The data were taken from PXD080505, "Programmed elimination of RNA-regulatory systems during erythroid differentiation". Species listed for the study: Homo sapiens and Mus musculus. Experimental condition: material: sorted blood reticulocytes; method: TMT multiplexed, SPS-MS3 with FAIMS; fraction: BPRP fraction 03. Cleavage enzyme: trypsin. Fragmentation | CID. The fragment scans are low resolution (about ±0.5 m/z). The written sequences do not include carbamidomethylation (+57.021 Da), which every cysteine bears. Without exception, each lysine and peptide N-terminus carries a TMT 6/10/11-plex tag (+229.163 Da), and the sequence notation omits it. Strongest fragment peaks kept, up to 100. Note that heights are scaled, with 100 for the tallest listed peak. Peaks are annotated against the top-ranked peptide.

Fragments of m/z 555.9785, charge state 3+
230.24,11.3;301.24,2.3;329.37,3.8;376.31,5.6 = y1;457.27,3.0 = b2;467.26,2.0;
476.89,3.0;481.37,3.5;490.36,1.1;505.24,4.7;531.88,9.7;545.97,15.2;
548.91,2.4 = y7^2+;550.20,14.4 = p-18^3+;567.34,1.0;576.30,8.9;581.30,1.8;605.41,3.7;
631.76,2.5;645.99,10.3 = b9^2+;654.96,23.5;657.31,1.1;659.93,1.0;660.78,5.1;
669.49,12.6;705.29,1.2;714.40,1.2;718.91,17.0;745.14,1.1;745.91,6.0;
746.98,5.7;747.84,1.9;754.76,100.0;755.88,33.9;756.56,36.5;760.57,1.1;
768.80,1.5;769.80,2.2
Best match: NLIYDNVDNK, 90%
Error: -0.2 ppm
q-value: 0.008
Protein match: Plakophilin-3 (Pkp3, Q9QY23)
Precursor neutral mass: 1664.914 Da
Residues the ladder does not order: N1-L2, Y4-N9